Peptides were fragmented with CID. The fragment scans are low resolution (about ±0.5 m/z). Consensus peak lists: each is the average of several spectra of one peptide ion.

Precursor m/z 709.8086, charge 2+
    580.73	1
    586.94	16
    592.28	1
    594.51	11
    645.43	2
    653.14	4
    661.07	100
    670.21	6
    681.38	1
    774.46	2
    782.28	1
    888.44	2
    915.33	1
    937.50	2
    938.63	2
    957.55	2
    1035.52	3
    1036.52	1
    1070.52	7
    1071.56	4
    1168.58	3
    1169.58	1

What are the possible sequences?
HILS(ph)NENFHID
Confidence in the match: very strong, 99%
Other possibilities: none

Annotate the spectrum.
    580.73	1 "unknown"
    586.94	16 "b9 2+"
    592.28	1 "unknown"
    594.51	11 "b10-H3PO4 2+"
    645.43	2 "unknown"
    653.14	4 "unknown"
    661.07	100 "precursor-H3PO4 2+"
    670.21	6 "unknown"
    681.38	1 "unknown"
    774.46	2 "unknown"
    782.28	1 "unknown"
    888.44	2 "unknown"
    915.33	1 "unknown"
    937.50	2 "b8-H3PO4"
    938.63	2 "unknown"
    957.55	2 "y8-H3PO4"
    1035.52	3 "b8"
    1036.52	1 "b8 M+1"
    1070.52	7 "y9-H3PO4"
    1071.56	4 "y9-H3PO4 M+1"
    1168.58	3 "y9"
    1169.58	1 "y9 M+1"

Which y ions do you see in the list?
y9.

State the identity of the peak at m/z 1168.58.
Ion: y9. m/z: 1168.58. Corresponds to the last 9 residues (LSNENFHID), charge 1+.

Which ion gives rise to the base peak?
m/z 661.07 = precursor-H3PO4 2+; the whole peptide after loss of phosphoric acid.

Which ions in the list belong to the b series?
b8 and b9.